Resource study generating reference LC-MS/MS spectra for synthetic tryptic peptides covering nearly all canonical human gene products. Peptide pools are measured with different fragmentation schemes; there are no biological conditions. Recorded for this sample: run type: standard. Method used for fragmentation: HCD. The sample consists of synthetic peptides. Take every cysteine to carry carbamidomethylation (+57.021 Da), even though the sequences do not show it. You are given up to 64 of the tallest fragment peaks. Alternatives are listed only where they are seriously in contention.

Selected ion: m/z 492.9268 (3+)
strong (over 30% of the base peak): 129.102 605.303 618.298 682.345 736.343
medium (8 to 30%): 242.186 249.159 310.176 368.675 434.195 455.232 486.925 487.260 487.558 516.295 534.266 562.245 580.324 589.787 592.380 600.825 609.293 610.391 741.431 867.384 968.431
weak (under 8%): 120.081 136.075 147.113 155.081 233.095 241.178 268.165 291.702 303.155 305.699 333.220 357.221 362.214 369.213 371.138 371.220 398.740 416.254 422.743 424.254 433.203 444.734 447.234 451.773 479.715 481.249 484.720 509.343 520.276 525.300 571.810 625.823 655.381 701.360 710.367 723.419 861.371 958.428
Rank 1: LKGPLTMMASHYK 99%
Modified residues: none; Calculated monoisotopic mass: 1475.7629 Da; Measured neutral mass: 1475.759 Da
Assignments: y1-H2O = 129.102, Imm-Y = 136.075, y1 = 147.113, int(GP) = 155.081, int(TM) = 233.095, b2 = 242.186, int(GPL) = 268.165, y5²⁺ = 303.155, b6²⁺ = 305.699, y2 = 310.176, b7-H2O²⁺ = 362.214, y6²⁺ = 368.675, int(GPLT) = 369.213, b7²⁺ = 371.220, y7²⁺ = 434.195, y3 = 447.234, y12³⁺ = 455.232, y8²⁺ = 484.720, prec-H2O³⁺ = 486.925, prec-H2O³⁺ isotope = 487.260, b5 = 509.343, y4 = 534.266, y10²⁺ = 589.787, b6-H2O = 592.380, y5 = 605.303, y11-H2O²⁺ = 609.293, b6 = 610.391, y11²⁺ = 618.298, y12²⁺ = 682.345, b7-H2O = 723.419, y6 = 736.343, b7 = 741.431, y7 = 867.384, y8 = 968.431